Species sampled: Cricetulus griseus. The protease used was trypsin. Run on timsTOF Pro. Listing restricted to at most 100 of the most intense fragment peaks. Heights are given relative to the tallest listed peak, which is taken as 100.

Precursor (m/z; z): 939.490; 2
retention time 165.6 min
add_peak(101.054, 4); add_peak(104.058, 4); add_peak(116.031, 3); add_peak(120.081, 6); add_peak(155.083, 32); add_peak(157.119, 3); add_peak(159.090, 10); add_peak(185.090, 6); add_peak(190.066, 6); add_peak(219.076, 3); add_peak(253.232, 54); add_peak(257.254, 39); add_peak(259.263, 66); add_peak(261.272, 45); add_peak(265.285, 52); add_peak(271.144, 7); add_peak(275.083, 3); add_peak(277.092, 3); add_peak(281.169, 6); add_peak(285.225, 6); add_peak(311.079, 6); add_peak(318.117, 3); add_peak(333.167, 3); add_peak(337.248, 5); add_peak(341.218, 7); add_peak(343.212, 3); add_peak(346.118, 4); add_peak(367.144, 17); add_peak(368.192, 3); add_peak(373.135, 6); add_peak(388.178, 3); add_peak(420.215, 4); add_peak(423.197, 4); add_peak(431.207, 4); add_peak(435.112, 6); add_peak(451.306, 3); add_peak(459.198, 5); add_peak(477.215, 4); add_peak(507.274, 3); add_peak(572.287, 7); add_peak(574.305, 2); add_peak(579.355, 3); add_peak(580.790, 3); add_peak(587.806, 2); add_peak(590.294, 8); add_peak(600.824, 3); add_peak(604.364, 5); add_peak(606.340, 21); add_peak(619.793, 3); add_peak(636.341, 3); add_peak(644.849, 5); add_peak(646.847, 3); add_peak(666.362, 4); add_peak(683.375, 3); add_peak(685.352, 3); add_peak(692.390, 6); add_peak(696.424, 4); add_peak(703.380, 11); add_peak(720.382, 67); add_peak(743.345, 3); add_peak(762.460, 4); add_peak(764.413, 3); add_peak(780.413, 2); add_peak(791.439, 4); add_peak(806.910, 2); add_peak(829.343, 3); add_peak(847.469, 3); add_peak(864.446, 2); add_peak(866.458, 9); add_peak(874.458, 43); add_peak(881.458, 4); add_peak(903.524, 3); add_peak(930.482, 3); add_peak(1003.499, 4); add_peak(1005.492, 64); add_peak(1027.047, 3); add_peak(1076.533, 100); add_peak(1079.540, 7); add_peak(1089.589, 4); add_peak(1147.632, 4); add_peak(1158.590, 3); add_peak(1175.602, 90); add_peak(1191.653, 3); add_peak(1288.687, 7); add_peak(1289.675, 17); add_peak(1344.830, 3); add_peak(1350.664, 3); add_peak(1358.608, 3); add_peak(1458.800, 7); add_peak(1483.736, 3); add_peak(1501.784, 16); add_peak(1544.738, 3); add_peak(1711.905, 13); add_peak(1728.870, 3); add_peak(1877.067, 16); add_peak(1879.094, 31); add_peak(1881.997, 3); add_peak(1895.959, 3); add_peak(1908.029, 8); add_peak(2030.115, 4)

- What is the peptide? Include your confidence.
  [+304.2071]-DSVNPGMAVLLGC[+57.0215]GAL (prob. 99%)

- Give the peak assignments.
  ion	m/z
internal-GC[+57.0215]GA	346.118
internal-VNPG	368.192
y5	477.215
b2	507.274
y6	590.294
b3	606.340
a4	692.390
y7	703.380
b4	720.382
b6	874.458
precursor-H2O++	930.482
b7	1005.492
b8	1076.533
y12	1158.590
b9	1175.602
b10	1288.687
b12	1458.800
b15-H2O	1728.870

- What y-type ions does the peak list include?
  y5, y6, y7 and y12.

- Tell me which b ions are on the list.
  b2, b3, b4, b6, b7, b8, b9, b10 and b12.

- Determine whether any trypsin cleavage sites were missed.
  Zero.